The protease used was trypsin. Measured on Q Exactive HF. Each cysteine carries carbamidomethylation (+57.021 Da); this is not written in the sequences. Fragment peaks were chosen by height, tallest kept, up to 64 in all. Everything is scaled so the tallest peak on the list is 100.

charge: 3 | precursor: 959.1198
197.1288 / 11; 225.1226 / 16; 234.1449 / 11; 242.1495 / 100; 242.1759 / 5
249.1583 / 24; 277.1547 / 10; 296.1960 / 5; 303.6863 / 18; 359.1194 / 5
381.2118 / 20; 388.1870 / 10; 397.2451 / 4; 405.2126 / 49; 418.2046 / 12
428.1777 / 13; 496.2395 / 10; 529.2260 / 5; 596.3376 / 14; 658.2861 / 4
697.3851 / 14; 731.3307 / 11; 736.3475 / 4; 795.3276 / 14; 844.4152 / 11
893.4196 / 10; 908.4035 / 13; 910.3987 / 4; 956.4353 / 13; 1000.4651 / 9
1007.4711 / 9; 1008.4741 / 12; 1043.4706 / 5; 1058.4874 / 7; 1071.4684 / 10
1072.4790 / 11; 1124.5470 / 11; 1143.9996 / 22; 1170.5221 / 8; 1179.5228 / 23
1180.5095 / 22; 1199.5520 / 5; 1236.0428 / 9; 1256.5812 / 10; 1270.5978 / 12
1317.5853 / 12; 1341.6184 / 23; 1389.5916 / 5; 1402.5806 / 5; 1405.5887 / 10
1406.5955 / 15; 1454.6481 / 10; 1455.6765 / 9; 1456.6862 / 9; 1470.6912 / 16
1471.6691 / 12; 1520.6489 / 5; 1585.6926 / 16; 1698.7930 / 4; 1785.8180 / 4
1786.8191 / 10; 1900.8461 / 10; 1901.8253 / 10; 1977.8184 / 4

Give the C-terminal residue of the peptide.
Lysine, i.e. K.

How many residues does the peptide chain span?
It contains 26 residues.

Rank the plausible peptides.
LQYIAGDDVDSLDEAASRPYAEDFSK
Assignment confidence: fairly high

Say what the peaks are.
234.1449 y2 | 381.2118 y3 | 496.2395 y4 | 956.4353 y8 | 1199.5520 y10 | 1270.5978 y11 | 1341.6184 y12 | 1470.6912 y13 | 1585.6926 y14 | 1698.7930 y15 | 1785.8180 y16 | 893.4196 y16^2 | 1900.8461 y17 | 1000.4651 y18^2 | 1143.9996 y21^2 | 1179.5228 y22^2 | 1236.0428 y23^2 | 1317.5853 y24^2 | 242.1495 b2 | 405.2126 b3 | 1170.5221 y22-18^2 | 225.1226 b2-17 | 388.1870 b3-17 | 1072.4790 b10-18 | 249.1583 int YI-28 | 277.1547 int YI | 359.1194 int AGDD

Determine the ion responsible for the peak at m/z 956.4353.
What appears at m/z 956.4353 is y8, namely the last 8 residues (PYAEDFSK), charge 1+.

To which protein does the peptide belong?
Wall-associated protein (wapA, P11000), residues 234 to 259.

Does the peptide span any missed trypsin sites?
Zero missed sites.